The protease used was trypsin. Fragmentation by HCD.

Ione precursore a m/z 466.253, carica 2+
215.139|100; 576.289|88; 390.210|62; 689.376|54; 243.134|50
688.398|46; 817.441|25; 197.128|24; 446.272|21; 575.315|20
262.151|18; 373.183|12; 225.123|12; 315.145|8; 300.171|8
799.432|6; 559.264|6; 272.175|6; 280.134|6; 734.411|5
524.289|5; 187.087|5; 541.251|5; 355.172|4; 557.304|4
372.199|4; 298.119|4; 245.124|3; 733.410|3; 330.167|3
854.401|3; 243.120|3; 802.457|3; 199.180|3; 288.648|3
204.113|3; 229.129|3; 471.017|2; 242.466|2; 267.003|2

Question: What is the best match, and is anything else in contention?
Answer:
1) ELLWQSR 0.99

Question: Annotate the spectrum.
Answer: 215.139 = a(2)+, 225.123 = b(2)-H2O+, 243.134 = b(2)+, 245.124 = y(2)-NH3+, 262.151 = y(2)+, 272.175 = int(LW-CO), 280.134 = y(4)-NH3++, 288.648 = y(4)++, 300.171 = int(LW), 315.145 = int(WQ), 372.199 = y(3)-H2O+, 373.183 = y(3)-NH3+, 390.210 = y(3)+, 524.289 = b(4)-H2O+, 559.264 = y(4)-NH3+, 576.289 = y(4)+, 689.376 = y(5)+, 802.457 = y(6)+

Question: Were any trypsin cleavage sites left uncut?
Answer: Zero missed sites.